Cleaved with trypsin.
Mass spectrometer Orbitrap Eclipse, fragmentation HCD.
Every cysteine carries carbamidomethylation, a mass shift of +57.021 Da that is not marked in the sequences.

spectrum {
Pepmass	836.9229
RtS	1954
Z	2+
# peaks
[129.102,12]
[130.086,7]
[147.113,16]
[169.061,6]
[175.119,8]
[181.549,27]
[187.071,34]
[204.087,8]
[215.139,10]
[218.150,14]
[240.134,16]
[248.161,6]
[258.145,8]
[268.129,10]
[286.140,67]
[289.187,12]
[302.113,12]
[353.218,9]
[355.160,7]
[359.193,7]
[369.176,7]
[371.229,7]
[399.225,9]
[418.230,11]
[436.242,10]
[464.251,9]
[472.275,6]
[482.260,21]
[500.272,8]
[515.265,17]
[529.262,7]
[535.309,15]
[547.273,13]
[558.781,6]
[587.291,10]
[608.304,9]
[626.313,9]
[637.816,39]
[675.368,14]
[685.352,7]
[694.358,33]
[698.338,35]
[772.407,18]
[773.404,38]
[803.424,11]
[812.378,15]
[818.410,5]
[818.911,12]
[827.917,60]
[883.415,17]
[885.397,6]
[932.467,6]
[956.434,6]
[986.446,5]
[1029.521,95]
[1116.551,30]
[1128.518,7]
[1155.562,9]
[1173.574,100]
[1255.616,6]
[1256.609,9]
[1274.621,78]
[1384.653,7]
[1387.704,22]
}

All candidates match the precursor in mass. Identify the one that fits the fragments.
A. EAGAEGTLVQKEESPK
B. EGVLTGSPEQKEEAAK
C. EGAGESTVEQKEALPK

EGVLTGSPEQKEEAAK, listed as B. The matched b and y ions number 2 for A, 25 for B and 3 for C.

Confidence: 99%
Peaks accounted for:
y11 1173.574
y9 1029.521
y12 1274.621
b3 286.140
prec-H2O++ 827.917
y12++ 637.816
b2 187.071
y13++ 694.358
y10 1116.551
y13 1387.704
b5-H2O 482.260
y15++ 772.407
y9++ 515.265
y1 147.113
y2 218.150
y6 675.368
y5 547.273
y1-H2O 129.102
y3 289.187
y4 418.230
y7 803.424
internal-LT 215.139
b3-H2O 268.129
y11++ 587.291
y11-H2O 1155.562
y12-H2O 1256.609
b7-H2O 626.313
b4 399.225
b5 500.272
a3 258.145
b13 1384.653
internal-LTGS 359.193
y13-H2O++ 685.352
a4 371.229
y1-NH3 130.086
y5-H2O 529.262
internal-PEQ 355.160
y10++ 558.781
b2-H2O 169.061
a5 472.275
y8 932.467
b12 1255.616